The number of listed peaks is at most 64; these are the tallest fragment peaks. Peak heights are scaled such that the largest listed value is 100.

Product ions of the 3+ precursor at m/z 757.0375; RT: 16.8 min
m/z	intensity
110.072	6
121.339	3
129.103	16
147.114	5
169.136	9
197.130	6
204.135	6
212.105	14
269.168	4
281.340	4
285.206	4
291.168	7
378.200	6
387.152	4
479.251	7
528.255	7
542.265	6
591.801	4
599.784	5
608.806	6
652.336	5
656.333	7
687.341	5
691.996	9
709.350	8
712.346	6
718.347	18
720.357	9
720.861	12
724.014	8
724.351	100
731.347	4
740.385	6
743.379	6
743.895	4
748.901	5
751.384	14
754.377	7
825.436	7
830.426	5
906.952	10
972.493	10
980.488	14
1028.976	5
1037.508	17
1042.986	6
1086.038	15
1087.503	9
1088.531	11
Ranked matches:
  VPNFKEDHSKDFAFQTSSGK 0.99
PTMs: none
Theoretical neutral mass: 2268.0811 Da
Precursor mass error: +4.2 ppm
Matched intensity: 28%
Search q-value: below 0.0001
From protein: Molybdopterin oxidoreductase Fe4S4 domain protein (DEACI_1011, A0A8S0W260)
Measured neutral mass: 2268.091 Da
Residues whose order the peaks leave open: N3-D7, H8-K10, F12-A13, F14-Q15
Peak labels: imm(H) (110.072); y1-H2O (129.103); y1 (147.114); a2 (169.136); b2 (197.130); y2 (204.135); y3 (291.168); y4 (378.200); y5 (479.251); b10^2 (591.801); y11-NH3^2 (599.784); y13^2 (720.357); y13^2 13C (720.861); y19^3 (724.014); y7 (754.377); y9 (972.493); y10 (1087.503)

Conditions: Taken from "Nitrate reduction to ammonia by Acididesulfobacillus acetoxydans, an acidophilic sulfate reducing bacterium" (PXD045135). Sample origin: Acididesulfobacillus acetoxydans. Sample details: strain: DSM 29876; material: cells; medium: anoxic basal medium with glycerol and yeast extract; time: mid-exponential phase; treatment: nitrate as electron acceptor (20 mM nitrate). Digestion protease: trypsin. Instrument used: Orbitrap Exploris 480. Fragmentation used: HCD.